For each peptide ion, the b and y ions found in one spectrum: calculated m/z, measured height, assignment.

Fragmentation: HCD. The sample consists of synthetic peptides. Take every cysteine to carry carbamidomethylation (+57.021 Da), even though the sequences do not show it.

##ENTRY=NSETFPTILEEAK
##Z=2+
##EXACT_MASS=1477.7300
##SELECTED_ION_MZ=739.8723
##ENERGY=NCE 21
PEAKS
147.113:1.0% y1
202.082:31.0% b2
218.150:3.0% y2
331.125:20.0% b3
347.193:3.0% y3
432.173:25.0% b4
450.755:4.0% y8^2
476.235:5.0% y4
524.290:3.0% y9^2
579.241:13.0% b5
589.319:10.0% y5
639.335:3.0% y11^2
676.294:1.0% b6
682.851:3.0% y12^2
702.403:2.0% y6
803.451:4.0% y7
890.425:2.0% b8
900.504:100.0% y8
1047.572:30.0% y9
1148.620:30.0% y10
1277.662:11.0% y11
END

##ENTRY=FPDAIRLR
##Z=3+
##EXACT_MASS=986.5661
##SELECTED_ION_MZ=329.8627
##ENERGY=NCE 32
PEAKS
175.119:29.0% y1
222.656:2.0% y3^2
279.198:4.0% y4^2
288.203:12.0% y2
314.716:100.0% y5^2
372.230:67.0% y6^2
420.756:67.0% y7^2
444.304:3.0% y3
557.388:2.0% y4
628.425:4.0% y5
743.452:8.0% y6
END

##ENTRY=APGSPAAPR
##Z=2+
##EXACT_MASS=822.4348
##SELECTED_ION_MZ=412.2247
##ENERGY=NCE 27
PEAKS
169.097:15.0% b2
226.119:6.0% b3
256.153:20.0% y5^2
272.172:4.0% y2
299.669:4.0% y6^2
313.151:20.0% b4
343.209:4.0% y3
376.706:100.0% y8^2
414.246:7.0% y4
511.299:92.0% y5
598.331:14.0% y6
655.352:65.0% y7
752.405:7.0% y8
END